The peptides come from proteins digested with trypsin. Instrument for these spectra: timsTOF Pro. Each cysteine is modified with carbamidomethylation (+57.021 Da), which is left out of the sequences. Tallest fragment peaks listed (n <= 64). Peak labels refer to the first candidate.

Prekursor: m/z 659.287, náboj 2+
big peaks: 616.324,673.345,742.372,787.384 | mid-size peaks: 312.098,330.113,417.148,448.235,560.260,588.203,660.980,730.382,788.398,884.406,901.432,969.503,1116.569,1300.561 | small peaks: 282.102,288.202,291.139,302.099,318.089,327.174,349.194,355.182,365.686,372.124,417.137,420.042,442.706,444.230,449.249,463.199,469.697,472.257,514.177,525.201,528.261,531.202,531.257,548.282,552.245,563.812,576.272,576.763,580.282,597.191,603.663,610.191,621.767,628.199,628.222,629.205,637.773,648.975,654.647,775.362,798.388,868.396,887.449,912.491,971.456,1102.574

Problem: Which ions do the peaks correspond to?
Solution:
288.20 y2+
448.24 y3+
616.32 y5+
673.35 y6+
365.69 y7++
787.38 y8+
901.43 y9+
560.26 y11++
330.11 b3+
417.15 b4+
588.20 b6+
884.41 y9-NH3+
442.71 y9-NH3++
312.10 b3-H2O+
628.20 b7-NH3+

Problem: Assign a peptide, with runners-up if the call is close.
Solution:
* (-17.03)-QSMSNGGGPACLR (confidence 99%)

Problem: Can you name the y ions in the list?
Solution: y2, y3, y5, y6, y7, y8, y9 and y11.

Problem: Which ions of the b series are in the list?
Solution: b3, b4 and b6.